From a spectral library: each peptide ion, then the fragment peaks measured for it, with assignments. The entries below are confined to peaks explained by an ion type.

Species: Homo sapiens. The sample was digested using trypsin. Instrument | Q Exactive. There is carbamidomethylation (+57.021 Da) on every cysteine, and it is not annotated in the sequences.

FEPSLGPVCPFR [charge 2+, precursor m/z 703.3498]
120.081 14 F immonium
157.097 10 internal-PS-CO
167.081 13 internal-PS-H2O
185.092 27 internal-PS
249.123 31 a2
277.118 27 b2
355.196 12 internal-PSLG
388.199 20 y6²⁺
416.712 11 y7²⁺
419.242 38 y3
565.295 108 y10²⁺
579.271 59 y4
775.393 479 y6
832.413 999 y7
945.495 439 y8
1032.532 475 y9
1129.582 651 y10
Confidence: 0.99